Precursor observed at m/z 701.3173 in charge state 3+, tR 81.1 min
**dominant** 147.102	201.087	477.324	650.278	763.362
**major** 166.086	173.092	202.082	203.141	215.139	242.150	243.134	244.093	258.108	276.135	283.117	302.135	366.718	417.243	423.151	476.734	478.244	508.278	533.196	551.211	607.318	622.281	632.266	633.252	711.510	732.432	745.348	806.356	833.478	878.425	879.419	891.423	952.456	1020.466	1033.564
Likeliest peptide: SGYDQVLQENSSDFQSNIA - 90%
Calculated mass: 2100.9236 Da
Protein match: Heterogeneous nuclear ribonucleoprotein H (HNRNPH1, P31943)
Organism: Homo sapiens
Order not shown by the fragments: S1-D4, N10-N17, I18-A19
Peak annotations: y2+ (203.14); b4+ (423.15); b5+ (551.21); b6+ (650.28); b7+ (763.36); b8+ (891.42); b9+ (1020.47); b5-H2O+ (533.20); b6-H2O+ (632.27); b6-NH3+ (633.25); b7-H2O+ (745.35); a6+ (622.28)

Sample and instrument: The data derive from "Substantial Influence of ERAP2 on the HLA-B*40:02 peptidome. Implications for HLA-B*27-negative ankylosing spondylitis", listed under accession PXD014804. Derived from Homo sapiens. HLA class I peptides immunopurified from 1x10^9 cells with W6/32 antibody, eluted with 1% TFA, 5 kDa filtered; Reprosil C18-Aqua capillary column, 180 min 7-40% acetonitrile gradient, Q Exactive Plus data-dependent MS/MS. Sample conditions: strain: HMy2.C1R transfected with HLA-B*40:02; material: B lymphoblastoid cells; extract: HLA class I-bound peptides (W6/32 immunoaffinity, acid elution). The analysis was done without digesting the sample with a protease. Frag. method: HCD.